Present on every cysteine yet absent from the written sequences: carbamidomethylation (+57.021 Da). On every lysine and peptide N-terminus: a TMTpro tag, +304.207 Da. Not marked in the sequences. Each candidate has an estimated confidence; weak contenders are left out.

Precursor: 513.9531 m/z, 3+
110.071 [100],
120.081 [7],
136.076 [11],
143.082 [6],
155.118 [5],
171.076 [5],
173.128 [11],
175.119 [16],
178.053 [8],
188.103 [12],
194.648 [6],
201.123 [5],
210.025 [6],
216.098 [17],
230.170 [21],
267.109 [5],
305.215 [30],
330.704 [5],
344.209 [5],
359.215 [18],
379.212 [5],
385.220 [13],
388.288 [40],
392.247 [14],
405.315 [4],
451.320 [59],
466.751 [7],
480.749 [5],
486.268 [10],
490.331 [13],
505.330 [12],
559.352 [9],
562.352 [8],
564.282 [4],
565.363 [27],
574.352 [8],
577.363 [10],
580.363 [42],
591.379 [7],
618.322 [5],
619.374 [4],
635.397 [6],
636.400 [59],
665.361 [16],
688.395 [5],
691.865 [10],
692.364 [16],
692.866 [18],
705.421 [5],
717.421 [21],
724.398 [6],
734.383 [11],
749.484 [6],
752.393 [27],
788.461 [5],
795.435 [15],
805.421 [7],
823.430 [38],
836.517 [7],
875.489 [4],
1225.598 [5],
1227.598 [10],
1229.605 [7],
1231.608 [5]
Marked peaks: 110.07 [imm H], 267.11 [int(HE)], 305.22 [cleaved tag], 359.22 [y(3)++], 392.25 [b(1)], 451.32 [y(1)], 480.75 [b(6)++], 505.33 [b(2)], 562.35 [y(2)-H2O], 580.36 [y(2)], 665.36 [b(3)], 717.42 [y(3)], 724.40 [a(4)], 734.38 [b(4)-H2O], 752.39 [b(4)], 788.46 [y(4)], 795.44 [a(5)], 805.42 [b(5)-H2O], 823.43 [b(5)], 875.49 [y(5)]
Candidates:
1. SLCSAHEK [confident, 99%]
Calculated mass: 1538.8372 Da; Bonds covered: 7 of 7; Taxon: Mus musculus; Observed mass: 1538.837 Da; Order not fixed by the main ion series: none

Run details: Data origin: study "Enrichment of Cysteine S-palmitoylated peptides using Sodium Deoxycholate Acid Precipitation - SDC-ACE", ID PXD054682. Species listed for the study: Acyrthosiphon pisum and Mus musculus. The study introduces SDC-ACE, an enrichment method for S-palmitoylated peptides based on their co-precipitation with sodium deoxycholate under acidic conditions. It is applied to mouse brain, to six mouse tissues compared by TMTpro labelling, and to brains of diabetic db/db mice versus wild type. The sample: material: tissue membrane protein fraction (pooled TMT mix of six tissues); tmt channels: kidney, heart, brain, liver, brown adipose tissue, white adipose tissue (2 replicates each), tissue mixture; extract: SDC-ACE enriched de-palmitoylated peptides; method: TMTpro labelling, high pH RP fractionation, Orbitrap Exploris 480, HCD; fraction: high pH fraction 05. Proteolytic enzyme: trypsin. Fragmentation method: HCD.